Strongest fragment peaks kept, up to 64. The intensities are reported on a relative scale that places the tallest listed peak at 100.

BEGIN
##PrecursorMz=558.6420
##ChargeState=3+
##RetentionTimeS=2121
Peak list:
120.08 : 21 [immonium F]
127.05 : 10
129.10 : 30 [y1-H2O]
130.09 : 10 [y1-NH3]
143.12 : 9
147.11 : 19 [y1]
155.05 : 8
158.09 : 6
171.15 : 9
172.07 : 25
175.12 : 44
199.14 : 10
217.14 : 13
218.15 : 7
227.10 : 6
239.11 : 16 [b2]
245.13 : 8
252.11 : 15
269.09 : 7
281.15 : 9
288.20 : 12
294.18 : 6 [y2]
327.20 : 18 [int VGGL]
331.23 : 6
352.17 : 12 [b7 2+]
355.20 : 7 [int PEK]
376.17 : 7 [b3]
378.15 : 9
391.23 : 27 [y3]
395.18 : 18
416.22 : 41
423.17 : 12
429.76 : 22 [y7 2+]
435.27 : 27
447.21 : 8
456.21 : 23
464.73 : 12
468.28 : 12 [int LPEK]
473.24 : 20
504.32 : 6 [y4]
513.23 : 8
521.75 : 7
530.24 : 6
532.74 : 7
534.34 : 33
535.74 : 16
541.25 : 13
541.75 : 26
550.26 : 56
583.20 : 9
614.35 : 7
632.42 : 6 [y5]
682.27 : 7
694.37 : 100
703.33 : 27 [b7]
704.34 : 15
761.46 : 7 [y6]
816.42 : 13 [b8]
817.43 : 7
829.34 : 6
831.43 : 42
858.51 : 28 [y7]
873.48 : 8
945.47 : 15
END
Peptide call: THHNVGGLPEKLPFK (confident, 99%)
Calculated mass: 1672.9049 Da | Precursor error: -0.4 ppm | Matched intensity: 28% | Bond coverage: 10 of 14 | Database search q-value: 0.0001 | Observed mass: 1672.904 Da

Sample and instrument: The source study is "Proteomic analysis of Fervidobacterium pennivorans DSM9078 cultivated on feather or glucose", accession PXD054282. Taxon: Fervidobacterium pennivorans DSM 9078. Sample conditions: strain: DSM 9078; genome: CP003260. Proteolytic enzyme: trypsin. Instrument of acquisition: Orbitrap Exploris 480.